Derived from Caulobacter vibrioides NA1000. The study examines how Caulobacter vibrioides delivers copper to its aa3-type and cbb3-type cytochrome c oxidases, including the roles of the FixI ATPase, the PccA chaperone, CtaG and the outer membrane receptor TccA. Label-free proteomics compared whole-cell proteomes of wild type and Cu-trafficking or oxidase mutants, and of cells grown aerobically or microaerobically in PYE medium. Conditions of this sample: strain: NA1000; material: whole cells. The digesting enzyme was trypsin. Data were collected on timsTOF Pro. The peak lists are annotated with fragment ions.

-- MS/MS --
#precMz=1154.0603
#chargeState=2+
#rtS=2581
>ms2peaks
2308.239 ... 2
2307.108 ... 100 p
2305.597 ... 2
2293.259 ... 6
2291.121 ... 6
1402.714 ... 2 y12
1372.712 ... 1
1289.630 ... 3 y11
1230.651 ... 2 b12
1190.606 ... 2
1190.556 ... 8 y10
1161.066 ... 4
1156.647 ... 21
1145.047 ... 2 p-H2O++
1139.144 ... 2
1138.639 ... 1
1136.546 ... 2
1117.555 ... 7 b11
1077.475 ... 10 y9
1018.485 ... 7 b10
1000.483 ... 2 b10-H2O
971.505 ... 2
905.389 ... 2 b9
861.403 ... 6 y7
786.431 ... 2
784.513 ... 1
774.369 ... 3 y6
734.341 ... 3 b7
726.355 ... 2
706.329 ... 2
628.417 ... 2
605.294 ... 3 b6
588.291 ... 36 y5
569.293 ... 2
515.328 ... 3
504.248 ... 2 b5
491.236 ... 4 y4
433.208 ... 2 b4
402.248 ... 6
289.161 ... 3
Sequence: FLDGATEGNLVITDSWPGQMR - confident
Modifications: none | Theoretical neutral mass: 2306.1001 Da | Mass error: +2.6 ppm | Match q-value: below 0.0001 | Protein match: Acetyl-coenzyme A synthetase (acsA, Q9A2I0) | Location: 454-474 | Measured neutral mass: 2306.106 Da | Residues the ladder does not order: F1-G4, G8-N9, T13-D14, G18-R21